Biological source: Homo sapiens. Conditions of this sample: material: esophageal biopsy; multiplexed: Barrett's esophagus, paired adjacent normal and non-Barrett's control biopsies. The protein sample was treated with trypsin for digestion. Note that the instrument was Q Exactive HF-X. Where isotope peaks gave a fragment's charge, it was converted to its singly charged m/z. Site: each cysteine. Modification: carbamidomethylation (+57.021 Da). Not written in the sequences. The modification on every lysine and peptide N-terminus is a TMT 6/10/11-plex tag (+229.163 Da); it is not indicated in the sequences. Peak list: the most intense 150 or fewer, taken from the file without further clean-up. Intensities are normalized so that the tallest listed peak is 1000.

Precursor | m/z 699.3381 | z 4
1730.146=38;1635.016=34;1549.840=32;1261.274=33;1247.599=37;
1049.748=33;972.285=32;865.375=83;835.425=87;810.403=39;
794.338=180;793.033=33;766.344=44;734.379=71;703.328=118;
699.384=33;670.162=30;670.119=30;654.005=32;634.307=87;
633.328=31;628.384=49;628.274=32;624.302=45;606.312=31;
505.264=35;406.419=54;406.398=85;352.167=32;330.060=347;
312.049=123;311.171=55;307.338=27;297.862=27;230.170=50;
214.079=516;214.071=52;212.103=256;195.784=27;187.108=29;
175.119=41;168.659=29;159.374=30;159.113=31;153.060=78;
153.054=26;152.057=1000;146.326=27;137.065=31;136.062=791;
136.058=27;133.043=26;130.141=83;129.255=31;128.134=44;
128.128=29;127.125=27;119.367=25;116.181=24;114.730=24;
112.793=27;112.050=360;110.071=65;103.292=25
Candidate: MSGECAPNVSVSVSTSHTTISGGGSR (0.90)
Modifications: only the fixed ones | Elemental formula: C109[13C]4H189N34[15N]O43S2 | Monoisotopic mass: 2793.3224 Da | Precursor mass error: +0.3 ppm | Matched intensity: 19% | Bonds covered: 10 of 25 | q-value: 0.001 | Protein match: Keratin, type II cytoskeletal 1 (KRT1, P04264) | Location: 493-518 | Species: Homo sapiens
Fragment ions: y1 175.119; y7 633.328; y8 734.379; y9 835.425; y13 1247.599; y13^2+ 624.302; y17^2+ 810.403; b3 505.264; b4 634.307; b5 794.338; b6 865.375; a4 606.312; a5 766.344; imm. H 110.071; imm. C(cam) 133.043; tag ion 230.170; tag reporter 127.125; tag reporter 128.128; tag reporter 128.134; tag reporter 130.141